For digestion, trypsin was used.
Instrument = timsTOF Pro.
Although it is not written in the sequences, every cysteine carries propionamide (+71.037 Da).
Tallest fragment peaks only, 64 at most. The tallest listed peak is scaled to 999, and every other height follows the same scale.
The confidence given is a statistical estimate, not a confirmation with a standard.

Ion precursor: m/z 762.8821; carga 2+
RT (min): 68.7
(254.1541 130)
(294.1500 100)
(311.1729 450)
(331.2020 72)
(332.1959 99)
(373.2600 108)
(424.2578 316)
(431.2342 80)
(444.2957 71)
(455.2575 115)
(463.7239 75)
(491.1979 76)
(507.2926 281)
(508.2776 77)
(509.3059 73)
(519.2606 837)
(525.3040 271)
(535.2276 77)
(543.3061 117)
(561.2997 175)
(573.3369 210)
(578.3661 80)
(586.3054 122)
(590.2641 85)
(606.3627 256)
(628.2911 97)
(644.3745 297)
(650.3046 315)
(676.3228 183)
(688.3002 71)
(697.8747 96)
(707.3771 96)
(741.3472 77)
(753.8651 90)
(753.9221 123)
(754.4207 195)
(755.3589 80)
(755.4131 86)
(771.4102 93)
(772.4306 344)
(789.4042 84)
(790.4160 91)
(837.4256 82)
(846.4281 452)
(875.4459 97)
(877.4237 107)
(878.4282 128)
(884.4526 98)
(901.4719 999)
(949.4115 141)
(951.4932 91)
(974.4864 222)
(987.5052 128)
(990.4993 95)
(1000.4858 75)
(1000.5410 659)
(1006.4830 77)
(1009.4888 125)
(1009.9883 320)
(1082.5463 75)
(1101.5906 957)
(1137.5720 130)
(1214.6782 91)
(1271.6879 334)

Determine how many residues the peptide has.
13 amino acid residues.

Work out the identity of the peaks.
519.26 = y4, 650.30 = y5, 676.32 = y11-NH3++, 1137.57 = y9, 455.26 = y4-CH4SO, 877.42 = y7, 294.15 = y2, 875.45 = b8, 990.50 = y8, 753.87 = precursor-H2O++, 535.23 = b5, 1006.48 = b9

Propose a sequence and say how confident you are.
VGGCFLNLMPQM[Oxidation]K 0.99

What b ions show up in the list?
b5, b8 and b9.

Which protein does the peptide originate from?
Rho guanine nucleotide exchange factor 7 (ARHGEF7, Q14155), residues 346 to 358.

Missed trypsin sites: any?
No site was missed.

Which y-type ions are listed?
y2, y4, y5, y7, y8 and y9.